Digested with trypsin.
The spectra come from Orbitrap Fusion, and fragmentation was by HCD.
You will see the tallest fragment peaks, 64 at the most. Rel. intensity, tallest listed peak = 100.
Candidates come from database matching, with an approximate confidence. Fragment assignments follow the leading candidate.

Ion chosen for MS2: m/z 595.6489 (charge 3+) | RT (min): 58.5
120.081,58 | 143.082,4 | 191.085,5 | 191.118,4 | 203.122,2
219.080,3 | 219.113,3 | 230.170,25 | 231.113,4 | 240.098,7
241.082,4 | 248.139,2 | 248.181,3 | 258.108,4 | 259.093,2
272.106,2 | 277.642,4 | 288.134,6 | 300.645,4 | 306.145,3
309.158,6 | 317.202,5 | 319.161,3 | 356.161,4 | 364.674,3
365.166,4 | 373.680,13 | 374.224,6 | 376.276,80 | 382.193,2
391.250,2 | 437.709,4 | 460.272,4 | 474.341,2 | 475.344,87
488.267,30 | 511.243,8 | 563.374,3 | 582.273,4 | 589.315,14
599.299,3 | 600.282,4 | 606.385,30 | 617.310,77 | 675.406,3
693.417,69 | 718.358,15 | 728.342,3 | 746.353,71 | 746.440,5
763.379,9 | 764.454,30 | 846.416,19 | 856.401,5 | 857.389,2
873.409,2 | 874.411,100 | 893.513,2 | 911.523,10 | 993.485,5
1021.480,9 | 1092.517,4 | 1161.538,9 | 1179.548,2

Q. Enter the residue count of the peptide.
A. 12 amino acid residues.

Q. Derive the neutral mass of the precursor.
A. By the relation M = (m/z − 1.00728) × 3, M is 1783.925 Da.

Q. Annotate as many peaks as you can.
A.
- 376.276: y1 +K(tmt)
- 475.344: y2 +V
- 606.385: y3 +M
- 693.417: y4 +S
- 764.454: y5 +A
- 911.523: y6 +F
- 317.202: b1 +(tmt)-S
- 374.224: b2 +G
- 488.267: b3 +N
- 617.310: b4 +E
- 746.353: b5 +E
- 874.411: b6 +Q
- 1021.480: b7 +F
- 1092.517: b8 +A
- 1179.548: b9 +S
- 675.406: y4-H2O
- 746.440: y5-H2O
- 893.513: y6-H2O
- 599.299: b4-H2O
- 600.282: b4-NH3
- 728.342: b5-H2O
- 856.401: b6-H2O
- 857.389: b6-NH3
- 1161.538: b9-H2O
- 460.272: a3
- 589.315: a4
- 718.358: a5
- 846.416: a6
- 993.485: a7
- 191.085: internal SM-CO
- 191.118: internal FA-CO
- 219.080: internal SM
- 219.113: internal FA
- 240.098: internal EQ-H2O
- 241.082: internal EE-H2O
- 258.108: internal EQ
- 259.093: internal EE
- 288.134: internal FAS-H2O
- 306.145: internal FAS
- 120.081: imm. F
- 230.170: whole tag

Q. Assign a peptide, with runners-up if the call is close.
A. (tmt)-SGNEEQFASMVK(tmt)
Estimated confidence: secure, 99%
Other candidates: n/a

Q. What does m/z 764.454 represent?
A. At m/z 764.454: y5, corresponding to the last 5 residues (ASMVK), charge 1+.

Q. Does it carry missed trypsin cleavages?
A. No missed cleavages.

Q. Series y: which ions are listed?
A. y1, y2, y3, y4, y5 and y6.

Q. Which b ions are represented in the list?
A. b1, b2, b3, b4, b5, b6, b7, b8 and b9.